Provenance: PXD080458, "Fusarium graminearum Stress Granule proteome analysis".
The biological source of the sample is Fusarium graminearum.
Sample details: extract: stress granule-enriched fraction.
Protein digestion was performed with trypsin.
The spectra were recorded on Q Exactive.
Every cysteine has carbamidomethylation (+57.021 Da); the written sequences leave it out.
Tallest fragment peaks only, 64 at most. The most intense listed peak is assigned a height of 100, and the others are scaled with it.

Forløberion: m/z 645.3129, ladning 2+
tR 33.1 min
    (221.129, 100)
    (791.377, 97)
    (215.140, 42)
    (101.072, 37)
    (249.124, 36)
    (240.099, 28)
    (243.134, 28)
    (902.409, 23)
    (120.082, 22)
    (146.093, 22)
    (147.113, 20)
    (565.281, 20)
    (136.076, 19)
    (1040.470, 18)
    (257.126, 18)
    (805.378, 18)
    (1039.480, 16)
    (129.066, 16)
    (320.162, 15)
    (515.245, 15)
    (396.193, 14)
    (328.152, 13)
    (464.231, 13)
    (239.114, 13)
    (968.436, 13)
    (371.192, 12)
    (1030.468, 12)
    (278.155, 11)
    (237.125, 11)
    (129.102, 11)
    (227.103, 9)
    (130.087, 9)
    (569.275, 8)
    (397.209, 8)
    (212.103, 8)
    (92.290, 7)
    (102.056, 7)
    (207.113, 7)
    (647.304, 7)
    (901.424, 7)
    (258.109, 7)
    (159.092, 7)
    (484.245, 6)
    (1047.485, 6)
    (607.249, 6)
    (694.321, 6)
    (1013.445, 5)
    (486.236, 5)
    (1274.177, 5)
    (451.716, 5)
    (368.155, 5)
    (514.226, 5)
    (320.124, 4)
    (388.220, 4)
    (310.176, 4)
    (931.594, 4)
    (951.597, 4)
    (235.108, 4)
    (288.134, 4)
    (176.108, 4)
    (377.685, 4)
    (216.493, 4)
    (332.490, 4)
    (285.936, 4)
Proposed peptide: IEQQPETWMK
Estimated probability: 99%
Modified residues: none; Monoisotopic mass: 1288.6122 Da; Matched intensity: 45%; Backbone bonds with an ion: 8 of 9; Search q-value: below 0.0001; Source protein: Dehydrogenase FUB6 (FUG_LOCUS211466, A0A2H3GU77); Residues: 327-336; Taxon: Gibberella zeae; Observed mass: 1288.611 Da; Order not fixed by the main ion series: I1-E2
Assigned peaks:
mz,ion
101.072,imm. Q
102.056,imm. E
129.102,y_1-H2O
130.087,y_1-NH3
147.113,y_1
159.092,imm. W
215.140,a_2
243.134,b_2
278.155,y_2
328.152,int(PET)
371.192,b_3
396.193,y_6 2+
451.716,y_7-NH3 2+
464.231,y_3
515.245,y_8-H2O 2+
565.281,y_4
694.321,y_5
791.377,y_6
901.424,y_7-H2O
902.409,y_7-NH3
1030.468,y_8-NH3
1047.485,y_8